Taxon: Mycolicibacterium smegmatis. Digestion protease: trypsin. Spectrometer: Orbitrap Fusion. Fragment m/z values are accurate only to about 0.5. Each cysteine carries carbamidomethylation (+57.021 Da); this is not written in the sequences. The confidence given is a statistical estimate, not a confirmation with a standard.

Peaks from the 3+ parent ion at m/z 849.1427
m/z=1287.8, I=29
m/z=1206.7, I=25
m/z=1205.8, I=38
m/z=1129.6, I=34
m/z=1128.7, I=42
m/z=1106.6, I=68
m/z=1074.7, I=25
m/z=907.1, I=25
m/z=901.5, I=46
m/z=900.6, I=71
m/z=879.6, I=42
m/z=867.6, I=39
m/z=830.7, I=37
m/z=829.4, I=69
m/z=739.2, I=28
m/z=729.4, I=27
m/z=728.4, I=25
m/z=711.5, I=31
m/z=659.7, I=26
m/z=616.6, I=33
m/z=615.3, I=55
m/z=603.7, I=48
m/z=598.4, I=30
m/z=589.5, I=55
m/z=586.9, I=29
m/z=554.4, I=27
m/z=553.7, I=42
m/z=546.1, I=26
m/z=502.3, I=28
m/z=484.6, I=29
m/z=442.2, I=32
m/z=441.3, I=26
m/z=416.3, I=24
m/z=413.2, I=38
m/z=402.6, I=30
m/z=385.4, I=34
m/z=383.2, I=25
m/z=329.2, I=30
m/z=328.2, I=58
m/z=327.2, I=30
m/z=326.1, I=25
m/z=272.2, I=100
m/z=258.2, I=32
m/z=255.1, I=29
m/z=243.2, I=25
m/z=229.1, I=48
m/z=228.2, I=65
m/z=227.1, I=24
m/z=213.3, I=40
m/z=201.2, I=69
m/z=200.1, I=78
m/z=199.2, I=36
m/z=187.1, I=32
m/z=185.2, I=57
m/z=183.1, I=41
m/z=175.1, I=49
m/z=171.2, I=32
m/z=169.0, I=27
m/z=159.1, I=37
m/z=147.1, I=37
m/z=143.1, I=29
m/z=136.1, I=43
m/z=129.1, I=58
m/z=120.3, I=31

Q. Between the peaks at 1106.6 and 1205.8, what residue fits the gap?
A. Difference 99.2, in line with valine (V) (residue mass 99.1).

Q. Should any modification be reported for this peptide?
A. No reportable modification.

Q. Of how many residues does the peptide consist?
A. Residue count: 24.

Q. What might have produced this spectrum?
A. NLVGAFHQPAAVLVDLATLETLPR (confidence 0.99)

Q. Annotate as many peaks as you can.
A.
120.3 → immonium F
175.1 → y1
200.1 → a2
228.2 → b2
255.1 → y2-NH3
272.2 → y2
327.2 → b3
385.4 → y3
598.4 → y5-NH3
603.7 → b12++
615.3 → y5
659.7 → b13++
728.4 → y6
829.4 → y7
867.6 → b8
900.6 → y8
901.5 → y8 iso1
1106.6 → b11
1128.7 → y10
1129.6 → y10 iso1
1205.8 → b12
1206.7 → b12 iso1

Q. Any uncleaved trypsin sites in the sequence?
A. No site was missed.

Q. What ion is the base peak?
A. m/z 272.2 corresponds to y2, i.e. the last 2 residues (PR), charge 1+.